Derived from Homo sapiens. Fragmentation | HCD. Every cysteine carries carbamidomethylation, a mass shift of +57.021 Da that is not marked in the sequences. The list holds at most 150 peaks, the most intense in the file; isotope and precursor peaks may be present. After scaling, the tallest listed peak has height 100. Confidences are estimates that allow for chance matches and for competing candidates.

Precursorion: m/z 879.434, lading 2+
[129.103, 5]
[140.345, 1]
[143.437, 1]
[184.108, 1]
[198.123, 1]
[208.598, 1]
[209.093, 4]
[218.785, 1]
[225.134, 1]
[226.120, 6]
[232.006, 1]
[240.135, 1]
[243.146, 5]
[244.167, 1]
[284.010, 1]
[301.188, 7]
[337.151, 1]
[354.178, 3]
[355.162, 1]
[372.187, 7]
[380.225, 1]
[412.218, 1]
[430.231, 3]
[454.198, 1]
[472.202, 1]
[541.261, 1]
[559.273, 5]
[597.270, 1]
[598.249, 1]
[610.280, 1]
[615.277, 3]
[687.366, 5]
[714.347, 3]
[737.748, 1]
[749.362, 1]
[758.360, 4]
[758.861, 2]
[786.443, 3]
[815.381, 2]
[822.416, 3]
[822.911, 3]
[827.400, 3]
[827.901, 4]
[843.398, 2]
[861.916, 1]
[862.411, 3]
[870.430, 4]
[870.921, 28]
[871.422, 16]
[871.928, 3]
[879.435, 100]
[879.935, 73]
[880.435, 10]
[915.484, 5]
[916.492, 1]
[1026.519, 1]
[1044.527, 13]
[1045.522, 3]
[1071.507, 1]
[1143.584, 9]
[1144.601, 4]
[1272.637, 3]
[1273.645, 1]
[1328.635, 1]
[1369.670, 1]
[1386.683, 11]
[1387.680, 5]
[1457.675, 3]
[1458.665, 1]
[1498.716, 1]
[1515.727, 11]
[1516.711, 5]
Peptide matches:
* NKENEVEEVKEEGPK	99%
PTMs: none
Cleavages seen: 13 of 14
Fragment matches: 244.167 is y2, 301.188 is y3, 430.231 is y4, 559.273 is y5, 687.366 is y6, 786.443 is y7, 915.484 is y8, 1044.527 is y9, 1143.584 is y10, 1272.637 is y11, 1386.683 is y12, 1515.727 is y13, 758.360 is y13++, 822.416 is y14++, 243.146 is b2, 372.187 is b3, 615.277 is b5, 714.347 is b6, 843.398 is b7, 1071.507 is b9, 1328.635 is b11, 1457.675 is b12, 129.103 is y1-H2O, 412.218 is y4-H2O, 541.261 is y5-H2O, 1026.519 is y9-H2O, 1369.670 is y12-NH3, 1498.716 is y13-NH3, 749.362 is y13-H2O++, 225.134 is b2-H2O, 226.120 is b2-NH3, 354.178 is b3-H2O, 355.162 is b3-NH3, 597.270 is b5-H2O, 598.249 is b5-NH3, 870.430 is prec-H2O++, 870.921 is prec-NH3++, 879.435 is prec++, 472.202 is ENEV internal, 758.861 is y13++ iso1, 822.911 is y14++ iso1, 871.422 is prec-NH3++ iso1, 871.928 is prec-NH3++ iso2, 879.935 is prec++ iso1, 880.435 is prec++ iso2, 916.492 is y8 iso1, 1045.522 is y9 iso1, 1273.645 is y11 iso1, 1387.680 is y12 iso1, 1458.665 is b12 iso1